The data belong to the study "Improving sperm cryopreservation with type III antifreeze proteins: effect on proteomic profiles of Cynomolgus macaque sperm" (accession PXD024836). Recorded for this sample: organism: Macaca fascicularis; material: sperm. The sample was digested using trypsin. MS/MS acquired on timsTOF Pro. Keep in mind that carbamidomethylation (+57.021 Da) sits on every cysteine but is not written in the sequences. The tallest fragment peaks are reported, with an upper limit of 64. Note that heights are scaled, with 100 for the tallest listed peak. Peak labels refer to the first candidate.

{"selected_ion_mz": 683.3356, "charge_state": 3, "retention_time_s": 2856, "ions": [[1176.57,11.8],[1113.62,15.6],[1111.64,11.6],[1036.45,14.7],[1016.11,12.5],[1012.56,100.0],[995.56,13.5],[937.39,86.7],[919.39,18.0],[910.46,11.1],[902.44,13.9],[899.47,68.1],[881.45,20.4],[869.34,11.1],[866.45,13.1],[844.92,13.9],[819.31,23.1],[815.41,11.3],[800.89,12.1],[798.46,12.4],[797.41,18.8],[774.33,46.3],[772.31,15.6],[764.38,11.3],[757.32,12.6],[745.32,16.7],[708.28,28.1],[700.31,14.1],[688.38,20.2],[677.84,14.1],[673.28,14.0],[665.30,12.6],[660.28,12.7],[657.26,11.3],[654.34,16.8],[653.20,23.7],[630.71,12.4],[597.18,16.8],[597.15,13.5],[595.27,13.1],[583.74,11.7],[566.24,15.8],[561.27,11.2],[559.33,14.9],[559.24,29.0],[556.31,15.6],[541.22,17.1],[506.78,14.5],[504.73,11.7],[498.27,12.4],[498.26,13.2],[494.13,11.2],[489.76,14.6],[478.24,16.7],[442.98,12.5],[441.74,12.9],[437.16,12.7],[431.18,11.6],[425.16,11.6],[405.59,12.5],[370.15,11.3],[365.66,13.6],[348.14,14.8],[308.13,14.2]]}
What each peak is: y6 = 688.38 | y8 = 899.47 | y9 = 1012.56 | y9 2+ = 506.78 | y10 = 1111.64 | y10 2+ = 556.31 | y16 2+ = 881.45 | b5 = 431.18 | b6 = 559.24 | b7 = 660.28 | b8 = 774.33 | b9 = 937.39 | b10 = 1036.45 | y9-NH3 = 995.56 | y9-NH3 2+ = 498.27 | y14-NH3 2+ = 800.89 | b6-H2O = 541.22 | b8-NH3 = 757.32 | b9-H2O = 919.39
Ranking:
- TQGGSQTNYVLQT(-h2o)EELVAK - likely, 80%